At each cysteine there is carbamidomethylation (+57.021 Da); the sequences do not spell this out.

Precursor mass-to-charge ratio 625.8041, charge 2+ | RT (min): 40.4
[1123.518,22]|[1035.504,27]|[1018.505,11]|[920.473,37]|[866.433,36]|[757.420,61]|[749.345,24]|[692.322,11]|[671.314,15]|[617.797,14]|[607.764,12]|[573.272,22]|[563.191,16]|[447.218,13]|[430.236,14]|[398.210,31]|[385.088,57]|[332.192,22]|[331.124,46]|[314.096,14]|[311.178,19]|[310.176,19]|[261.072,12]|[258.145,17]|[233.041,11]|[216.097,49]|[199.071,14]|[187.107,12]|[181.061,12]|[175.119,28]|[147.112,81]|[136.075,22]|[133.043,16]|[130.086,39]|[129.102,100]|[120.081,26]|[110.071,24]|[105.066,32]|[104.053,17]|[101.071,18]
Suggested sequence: SQDYPDRLEK
Confidence in the match: 0.90
Also possible: none
Modifications: none; Bonds covered: 4 of 9; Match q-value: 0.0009; Source protein: Regulating synaptic membrane exocytosis protein 1 (Rims1, Q99NE5); Residues whose order the peaks leave open: S1-Q2, P5-E9
What each peak is:
- y1, 147.11
- y6, 757.42
- y7, 920.47
- y8, 1035.50
- b2, 216.10
- b3, 331.12
- y1-H2O, 129.10
- y1-NH3, 130.09
- y2-H2O, 258.15
- b2-NH3, 199.07
- b3-NH3, 314.10
- Q immonium, 101.07
- Y immonium, 136.08

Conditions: Species sampled: Mus musculus. The sample: genotype: wild type. The protease used was trypsin. For these measurements the instrument was Q Exactive Plus and fragmentation was done by HCD.